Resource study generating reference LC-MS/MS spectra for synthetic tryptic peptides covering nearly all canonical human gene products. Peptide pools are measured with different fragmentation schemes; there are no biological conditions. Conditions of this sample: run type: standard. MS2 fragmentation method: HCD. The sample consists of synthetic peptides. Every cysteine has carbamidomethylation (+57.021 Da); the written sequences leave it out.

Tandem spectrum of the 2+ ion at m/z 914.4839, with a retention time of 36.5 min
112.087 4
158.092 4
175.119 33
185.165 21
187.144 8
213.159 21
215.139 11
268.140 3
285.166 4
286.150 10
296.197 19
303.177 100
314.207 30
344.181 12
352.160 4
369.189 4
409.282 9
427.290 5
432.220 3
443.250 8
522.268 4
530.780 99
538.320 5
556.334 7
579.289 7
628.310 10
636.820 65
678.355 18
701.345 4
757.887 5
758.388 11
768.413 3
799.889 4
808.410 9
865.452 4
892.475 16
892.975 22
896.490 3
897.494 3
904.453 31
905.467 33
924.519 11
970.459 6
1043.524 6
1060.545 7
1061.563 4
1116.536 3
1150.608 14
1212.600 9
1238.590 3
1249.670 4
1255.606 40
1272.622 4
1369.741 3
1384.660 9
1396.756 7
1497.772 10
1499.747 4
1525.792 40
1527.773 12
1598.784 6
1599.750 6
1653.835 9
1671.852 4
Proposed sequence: VITLEPDRPEVFEQR
Est. probability: 99%
Chemical formula: C81H130N22O26
Calculated mass: 1826.9527 Da
Error: +0.3 ppm
Backbone bonds with an ion: 11 of 14
Observed mass: 1826.953 Da
Order taken from the database: V1-I2, P6-D7, P9-E10
Assigned peaks: 112.087 -> imm. R-NH3, 158.092 -> y(1)-NH3+, 175.119 -> y(1)+, 185.165 -> a(2)+, 187.144 -> int(IT-CO), 213.159 -> b(2)+, 215.139 -> int(IT), 285.166 -> y(2)-H2O+, 286.150 -> y(2)-NH3+, 296.197 -> b(3)-H2O+, 303.177 -> y(2)+, 314.207 -> b(3)+, 344.181 -> int(TLE), 369.189 -> int(PDR), 409.282 -> b(4)-H2O+, 427.290 -> b(4)+, 432.220 -> y(3)+, 522.268 -> y(8)-NH3++, 530.780 -> y(8)++, 538.320 -> b(5)-H2O+, 556.334 -> b(5)+, 579.289 -> y(4)+, 628.310 -> y(10)-NH3++, 636.820 -> y(10)++, 678.355 -> y(5)+, 701.345 -> y(11)++, 757.887 -> y(12)++, 768.413 -> b(7)+, 799.889 -> y(13)-NH3++, 808.410 -> y(13)++, 904.453 -> y(7)+, 905.467 -> precursor-H2O++, 924.519 -> b(8)+, 1043.524 -> y(8)-NH3+, 1060.545 -> y(8)+, 1150.608 -> b(10)+, 1249.670 -> b(11)+, 1255.606 -> y(10)-NH3+, 1272.622 -> y(10)+, 1384.660 -> y(11)-NH3+, 1396.756 -> b(12)+, 1525.792 -> b(13)+, 1598.784 -> y(13)-NH3+, 1653.835 -> b(14)+